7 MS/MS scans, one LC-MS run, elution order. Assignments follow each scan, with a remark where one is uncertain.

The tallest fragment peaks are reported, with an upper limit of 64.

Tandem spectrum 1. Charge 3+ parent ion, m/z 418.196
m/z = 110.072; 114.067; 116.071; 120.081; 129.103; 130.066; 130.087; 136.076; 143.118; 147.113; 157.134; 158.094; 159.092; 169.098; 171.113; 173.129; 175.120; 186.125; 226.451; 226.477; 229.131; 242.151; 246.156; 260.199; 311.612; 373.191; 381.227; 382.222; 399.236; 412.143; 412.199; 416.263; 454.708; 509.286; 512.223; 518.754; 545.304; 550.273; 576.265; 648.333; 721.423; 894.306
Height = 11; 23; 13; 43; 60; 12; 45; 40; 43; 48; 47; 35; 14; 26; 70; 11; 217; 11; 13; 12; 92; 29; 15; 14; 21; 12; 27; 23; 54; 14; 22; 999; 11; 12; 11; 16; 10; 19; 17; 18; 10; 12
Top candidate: TDNVPEEAVIK plus a calcium ion in place of two protons (+37.947 Da), site not determined
Confidence in the match: 40%
Alternative assignments: none in contention
Fragment annotation: 129.103 (y1-H2O+) | 147.113 (y1+) | 130.087 (y1-NH3+) | 412.199 (y7++) | 576.265 (y10++) | 518.754 (y9++) | 260.199 (y2+) | 894.306 (b8+)

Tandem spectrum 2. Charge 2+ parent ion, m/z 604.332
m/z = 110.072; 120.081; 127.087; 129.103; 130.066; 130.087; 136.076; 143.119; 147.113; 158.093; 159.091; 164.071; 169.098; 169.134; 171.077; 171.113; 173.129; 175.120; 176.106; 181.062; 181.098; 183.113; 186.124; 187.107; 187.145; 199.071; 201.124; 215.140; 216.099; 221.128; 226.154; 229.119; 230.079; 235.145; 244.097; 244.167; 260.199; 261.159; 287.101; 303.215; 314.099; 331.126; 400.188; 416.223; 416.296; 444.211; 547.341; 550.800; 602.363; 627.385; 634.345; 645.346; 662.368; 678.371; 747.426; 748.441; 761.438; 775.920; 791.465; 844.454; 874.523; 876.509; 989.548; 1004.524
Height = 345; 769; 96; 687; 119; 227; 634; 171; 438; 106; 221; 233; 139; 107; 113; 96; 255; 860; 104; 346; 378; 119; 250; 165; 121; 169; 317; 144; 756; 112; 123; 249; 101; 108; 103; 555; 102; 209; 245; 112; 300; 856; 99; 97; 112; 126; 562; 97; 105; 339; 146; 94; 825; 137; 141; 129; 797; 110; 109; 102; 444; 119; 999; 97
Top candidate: SQDLVDMLKR as its M+3 isotope
Confidence in the match: 90%
Alternative assignments: none in contention
Elemental formula: C50H89N15O17S | Intensity explained: 44%
Fragment annotation: 989.548 (y8+) | 175.120 (y1+) | 331.126 (b3+) | 662.368 (y5+) | 761.438 (y6+) | 216.099 (b2+) | 547.341 (y4+) | 874.523 (y7+) | 201.124 (int. DL-CO) | 314.099 (b3-NH3+) | 229.119 (int. DL) | 199.071 (b2-NH3+) | 444.211 (b4+) | 303.215 (y2+) | 416.296 (y3+) | 158.093 (y1-NH3+) | 645.346 (y5-NH3+)

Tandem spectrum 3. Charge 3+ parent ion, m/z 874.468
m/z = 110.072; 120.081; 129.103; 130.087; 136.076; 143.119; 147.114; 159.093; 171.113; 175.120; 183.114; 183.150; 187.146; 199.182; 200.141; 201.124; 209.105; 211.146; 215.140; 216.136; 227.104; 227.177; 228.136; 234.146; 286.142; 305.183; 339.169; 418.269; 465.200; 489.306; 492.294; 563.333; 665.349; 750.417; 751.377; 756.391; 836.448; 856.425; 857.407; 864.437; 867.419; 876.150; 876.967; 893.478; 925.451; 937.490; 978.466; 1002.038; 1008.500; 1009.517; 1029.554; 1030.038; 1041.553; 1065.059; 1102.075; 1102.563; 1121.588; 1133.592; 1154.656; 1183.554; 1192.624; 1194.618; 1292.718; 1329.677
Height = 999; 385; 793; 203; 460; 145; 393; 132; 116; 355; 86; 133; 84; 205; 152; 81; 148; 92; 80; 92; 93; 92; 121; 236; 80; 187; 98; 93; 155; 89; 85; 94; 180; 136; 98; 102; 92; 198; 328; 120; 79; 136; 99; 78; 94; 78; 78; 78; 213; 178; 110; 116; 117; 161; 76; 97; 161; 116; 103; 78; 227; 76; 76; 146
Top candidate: LLQHATTIYLHHAIGDFAEALASK as its M+1 isotope
Confidence in the match: 99%
Alternative assignments: none in contention
Elemental formula: C120H186N32O34 | Intensity explained: 66%
Fragment annotation: 110.072 (Imm-H) | 129.103 (y1-H2O+) | 136.076 (Imm-Y) | 147.114 (y1+) | 120.081 (Imm-F) | 234.146 (y2+) | 1192.624 (y12+) | 1008.500 (y10+) | 199.182 (a2+) | 130.087 (y1-NH3+) | 305.183 (y3+) | 665.349 (y13++) | 1121.588 (y11+) | 1065.059 (y20++) | 209.105 (int. HA) | 1329.677 (y13+) | 143.119 (int. IG-CO) | 750.417 (b13++) | 171.113 (int. IG) | 1133.592 (y21++) | 1029.554 (y19++) | 1154.656 (b10+) | 563.333 (b5+) | 418.269 (y4+) | 227.177 (b2+) | 216.136 (y2-H2O+) | 836.448 (y8+) | 489.306 (y5+) | 492.294 (b4+) | 187.146 (int. TI-CO) | 201.124 (y4-NH3++) | 215.140 (int. TI) | 286.142 (int. IGD) | 1002.038 (b18++) | 1102.075 (b20++)

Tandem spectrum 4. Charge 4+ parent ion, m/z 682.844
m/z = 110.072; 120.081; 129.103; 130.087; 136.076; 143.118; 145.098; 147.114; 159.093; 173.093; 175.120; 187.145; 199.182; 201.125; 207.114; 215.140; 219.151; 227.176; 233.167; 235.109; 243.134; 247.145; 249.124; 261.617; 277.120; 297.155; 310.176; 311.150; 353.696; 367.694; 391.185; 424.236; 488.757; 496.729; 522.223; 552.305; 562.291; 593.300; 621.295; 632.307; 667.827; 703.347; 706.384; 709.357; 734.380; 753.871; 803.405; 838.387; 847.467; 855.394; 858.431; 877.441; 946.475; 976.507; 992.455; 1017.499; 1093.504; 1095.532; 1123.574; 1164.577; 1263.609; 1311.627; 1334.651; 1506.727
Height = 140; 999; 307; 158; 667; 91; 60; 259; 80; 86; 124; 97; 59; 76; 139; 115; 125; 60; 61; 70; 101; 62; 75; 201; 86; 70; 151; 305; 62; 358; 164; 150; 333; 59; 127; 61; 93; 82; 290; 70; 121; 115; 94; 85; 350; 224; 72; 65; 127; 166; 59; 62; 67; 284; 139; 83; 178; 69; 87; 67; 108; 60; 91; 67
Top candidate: RD[Dehydrated]HMVLLEFVTAAGITHGMDELYK
Confidence in the match: 85%
Alternative assignments: none in contention
Elemental formula: C122H190N32O35S2 | Intensity explained: 86%
Fragment annotation: 120.081 (Imm-F) | 136.076 (Imm-Y) | 367.694 (b6++) | 734.380 (b6+) | 488.757 (b8++) | 129.103 (y1-H2O+) | 311.150 (b5++) | 621.295 (b5+) | 976.507 (b8+) | 147.114 (y1+) | 753.871 (y14++) | 261.617 (b4++) | 1093.504 (y9+) | 855.394 (y7+) | 391.185 (b3+) | 130.087 (y1-NH3+) | 310.176 (y2+) | 424.236 (b7++) | 110.072 (Imm-H) | 992.455 (y8+) | 522.223 (b4+) | 847.467 (b7+) | 219.151 (int. FV-CO) | 667.827 (y12++) | 215.140 (int. IT) | 703.347 (y13++) | 1263.609 (y11+) | 243.134 (int. LE) | 187.145 (int. IT-CO) | 706.384 (a6+) | 562.291 (b9++) | 1334.651 (y12+) | 1123.574 (b9+) | 277.120 (int. EF) | 173.093 (int. TA) | 593.300 (a5+) | 201.125 (int. VT) | 249.124 (int. EF-CO) | 803.405 (y15++) | 632.307 (y11++) | 1506.727 (y14+) | 247.145 (int. FV) | 552.305 (y4+) | 145.098 (int. TA-CO) | 227.176 (int. LL) | 496.729 (y8++) | 199.182 (int. LL-CO)

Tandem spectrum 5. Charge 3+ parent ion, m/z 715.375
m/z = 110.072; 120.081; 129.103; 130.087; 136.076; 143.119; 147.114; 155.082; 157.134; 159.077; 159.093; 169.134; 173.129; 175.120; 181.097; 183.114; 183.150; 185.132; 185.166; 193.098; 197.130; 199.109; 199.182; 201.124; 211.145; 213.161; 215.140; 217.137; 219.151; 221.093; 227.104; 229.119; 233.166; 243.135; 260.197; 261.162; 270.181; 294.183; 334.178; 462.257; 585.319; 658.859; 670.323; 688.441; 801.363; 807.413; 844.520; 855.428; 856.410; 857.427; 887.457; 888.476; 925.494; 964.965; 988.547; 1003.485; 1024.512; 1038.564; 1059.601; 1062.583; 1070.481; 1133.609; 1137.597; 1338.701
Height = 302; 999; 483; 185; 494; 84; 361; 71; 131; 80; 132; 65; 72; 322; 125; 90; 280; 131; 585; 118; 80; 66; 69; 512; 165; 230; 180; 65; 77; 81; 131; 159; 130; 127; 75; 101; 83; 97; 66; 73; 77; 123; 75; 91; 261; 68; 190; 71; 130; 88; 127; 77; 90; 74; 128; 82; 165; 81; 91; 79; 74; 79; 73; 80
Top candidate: IVGYLEEEAIHSYTEFLK as its M+3 isotope
Confidence in the match: 80%
Alternative assignments: none in contention
Fragment annotation: 120.081 (Imm-F) | 185.166 (a2+) | 136.076 (Imm-Y) | 129.103 (y1-H2O+) | 147.114 (y1+) | 110.072 (Imm-H) | 213.161 (b2+) | 130.087 (y1-NH3+) | 1024.512 (y8+) | 887.457 (y7+) | 270.181 (b3+) | 260.197 (y2+) | 964.965 (y16++) | 1137.597 (y9+) | 334.178 (int. GYL)

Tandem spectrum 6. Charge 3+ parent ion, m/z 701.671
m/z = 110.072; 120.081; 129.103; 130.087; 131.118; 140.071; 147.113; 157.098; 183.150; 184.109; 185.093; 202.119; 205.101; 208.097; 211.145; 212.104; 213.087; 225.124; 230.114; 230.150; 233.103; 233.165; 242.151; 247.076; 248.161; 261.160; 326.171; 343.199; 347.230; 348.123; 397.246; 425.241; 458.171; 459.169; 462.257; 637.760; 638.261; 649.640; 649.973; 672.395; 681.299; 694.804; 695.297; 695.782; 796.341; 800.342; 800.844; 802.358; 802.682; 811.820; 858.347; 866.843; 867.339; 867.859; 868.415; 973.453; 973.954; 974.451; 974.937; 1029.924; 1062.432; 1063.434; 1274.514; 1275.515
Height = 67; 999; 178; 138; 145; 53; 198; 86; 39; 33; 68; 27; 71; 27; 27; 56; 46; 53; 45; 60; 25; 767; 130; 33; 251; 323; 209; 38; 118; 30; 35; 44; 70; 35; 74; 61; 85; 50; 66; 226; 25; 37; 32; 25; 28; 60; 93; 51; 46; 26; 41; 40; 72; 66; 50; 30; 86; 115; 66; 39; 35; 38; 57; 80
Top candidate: MKTILSSETMDIPDGVSIK, carrying a calcium ion in place of two protons (+37.947 Da) at an undetermined site
Confidence in the match: 25%
Alternative assignments: none in contention
Fragment annotation: 147.113 (y1+) | 129.103 (y1-H2O+) | 130.087 (y1-NH3+) | 347.230 (y3+) | 800.844 (b14++) | 638.261 (b11++) | 1275.515 (b11+) | 694.804 (b12++)

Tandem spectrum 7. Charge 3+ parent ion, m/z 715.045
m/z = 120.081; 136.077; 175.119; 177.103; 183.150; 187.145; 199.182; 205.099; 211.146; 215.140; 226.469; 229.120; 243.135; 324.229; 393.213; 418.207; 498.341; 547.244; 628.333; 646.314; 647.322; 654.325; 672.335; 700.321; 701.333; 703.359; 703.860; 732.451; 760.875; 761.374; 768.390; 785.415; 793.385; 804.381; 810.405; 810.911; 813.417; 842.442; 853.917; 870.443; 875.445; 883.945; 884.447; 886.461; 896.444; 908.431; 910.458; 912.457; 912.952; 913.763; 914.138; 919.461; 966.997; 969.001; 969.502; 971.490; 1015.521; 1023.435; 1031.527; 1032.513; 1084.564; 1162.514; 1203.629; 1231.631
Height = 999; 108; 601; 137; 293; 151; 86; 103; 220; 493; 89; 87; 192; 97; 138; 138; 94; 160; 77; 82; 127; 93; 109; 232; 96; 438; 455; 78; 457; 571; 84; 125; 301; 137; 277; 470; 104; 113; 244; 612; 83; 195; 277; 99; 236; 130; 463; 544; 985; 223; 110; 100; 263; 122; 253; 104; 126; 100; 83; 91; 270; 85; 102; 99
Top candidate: IPIIVTGNDFSTMYAPLIR + a sodium ion in place of a proton (+21.982 Da) (site open)
Confidence in the match: 40%
Alternative assignments: none in contention
Fragment annotation: 120.081 (Imm-F) | 175.119 (y1+) | 910.458 (y16++) | 183.150 (a2+) | 966.997 (y17++) | 853.917 (y15++) | 211.146 (b2+) | 804.381 (y14++) | 1015.521 (y18++) | 136.077 (Imm-Y) | 324.229 (b3+) | 498.341 (y4+)

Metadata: Digest: trypsin. The spectra were recorded with HCD fragmentation.